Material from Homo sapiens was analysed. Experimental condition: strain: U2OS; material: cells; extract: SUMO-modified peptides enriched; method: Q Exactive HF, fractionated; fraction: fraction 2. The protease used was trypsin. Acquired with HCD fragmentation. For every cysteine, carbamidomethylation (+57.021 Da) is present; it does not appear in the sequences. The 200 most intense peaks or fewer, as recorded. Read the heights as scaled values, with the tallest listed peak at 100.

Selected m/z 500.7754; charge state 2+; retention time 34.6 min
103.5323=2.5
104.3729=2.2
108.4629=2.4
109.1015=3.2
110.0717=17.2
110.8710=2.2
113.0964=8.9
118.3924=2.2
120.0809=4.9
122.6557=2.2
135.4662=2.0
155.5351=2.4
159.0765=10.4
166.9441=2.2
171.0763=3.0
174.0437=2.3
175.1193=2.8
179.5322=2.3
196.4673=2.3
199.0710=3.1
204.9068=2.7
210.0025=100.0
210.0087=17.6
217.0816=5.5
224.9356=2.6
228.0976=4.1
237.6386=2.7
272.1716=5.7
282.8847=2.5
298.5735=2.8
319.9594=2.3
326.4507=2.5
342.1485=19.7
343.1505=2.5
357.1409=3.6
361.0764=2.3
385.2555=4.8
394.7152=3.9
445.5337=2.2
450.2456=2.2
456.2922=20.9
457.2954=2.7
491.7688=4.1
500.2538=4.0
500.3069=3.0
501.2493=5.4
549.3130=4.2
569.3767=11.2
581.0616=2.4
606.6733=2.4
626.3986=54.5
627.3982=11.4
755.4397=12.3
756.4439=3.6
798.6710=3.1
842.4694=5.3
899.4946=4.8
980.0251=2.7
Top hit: TGSEGLALPR (secure, 99%)
Mods: none
Matched intensity: 38%
Backbone bonds with an ion: 9 of 9
From protein: Transcriptional activator GLI3 (GLI3, P10071)
Protein positions: 1011-1020
Order not shown by the fragments: none
Peak annotations: 175.1193 = y1; 272.1716 = y2; 385.2555 = y3; 456.2922 = y4; 569.3767 = y5; 626.3986 = y6; 755.4397 = y7; 842.4694 = y8; 899.4946 = y9; 159.0765 = b2; 228.0976 = b3-H2O; 357.1409 = b4-H2O; 491.7688 = parent-H2O²⁺; 457.2954 = y4+i; 627.3982 = y6+i; 756.4439 = y7+i